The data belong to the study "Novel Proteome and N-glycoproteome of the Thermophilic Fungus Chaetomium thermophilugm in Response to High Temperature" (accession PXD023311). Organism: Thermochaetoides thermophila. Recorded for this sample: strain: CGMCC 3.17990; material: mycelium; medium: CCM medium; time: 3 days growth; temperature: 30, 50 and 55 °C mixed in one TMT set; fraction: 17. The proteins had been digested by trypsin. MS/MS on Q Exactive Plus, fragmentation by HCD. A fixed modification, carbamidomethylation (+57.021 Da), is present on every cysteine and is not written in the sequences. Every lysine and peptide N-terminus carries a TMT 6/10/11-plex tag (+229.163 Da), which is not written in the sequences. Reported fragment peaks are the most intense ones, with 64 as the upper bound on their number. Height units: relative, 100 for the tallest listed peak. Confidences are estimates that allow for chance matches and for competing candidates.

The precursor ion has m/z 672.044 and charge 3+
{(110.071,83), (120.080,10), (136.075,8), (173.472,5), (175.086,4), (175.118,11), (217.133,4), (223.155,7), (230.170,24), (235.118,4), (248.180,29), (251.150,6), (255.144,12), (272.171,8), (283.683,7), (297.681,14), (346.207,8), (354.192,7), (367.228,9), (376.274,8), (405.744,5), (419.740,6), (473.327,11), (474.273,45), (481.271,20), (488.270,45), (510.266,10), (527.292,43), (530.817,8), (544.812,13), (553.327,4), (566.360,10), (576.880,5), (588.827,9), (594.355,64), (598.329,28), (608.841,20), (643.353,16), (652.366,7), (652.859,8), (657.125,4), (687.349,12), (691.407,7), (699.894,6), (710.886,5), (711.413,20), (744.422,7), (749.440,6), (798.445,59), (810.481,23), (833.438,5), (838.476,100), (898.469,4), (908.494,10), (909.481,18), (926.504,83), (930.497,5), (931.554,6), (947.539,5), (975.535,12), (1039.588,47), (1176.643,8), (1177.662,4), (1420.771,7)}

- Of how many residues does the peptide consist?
  Its length is 16 residues.

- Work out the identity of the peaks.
  110.071 imm(H), 120.080 imm(F), 175.118 y1, 223.155 internal HL-CO, 230.170 tag ion, 251.150 internal HL, 255.144 y2-NH3, 272.171 y2, 297.681 b3²⁺, 346.207 b4²⁺, 367.228 b1, 419.740 b5²⁺, 481.271 b2, 488.270 b6²⁺, 510.266 y5-NH3, 527.292 y5, 544.812 b7²⁺, 566.360 a3, 588.827 y11²⁺, 594.355 b3, 598.329 y6, 608.841 b8²⁺, 643.353 b9-H2O²⁺, 691.407 b4, 699.894 b10-H2O²⁺, 710.886 y13²⁺, 711.413 y7, 744.422 b11²⁺, 798.445 y8, 810.481 a5, 838.476 b5, 908.494 y9-H2O, 909.481 y9-NH3, 926.504 y9, 947.539 a6, 975.535 b6, 1039.588 y10, 1176.643 y11, 1420.771 y13

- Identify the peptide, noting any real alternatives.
  HNLPFHLQSLAPASPR
Probability: 99%
Alternative assignments: none

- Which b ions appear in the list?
  b1, b2, b3, b4, b5, b6, b7, b8 and b11.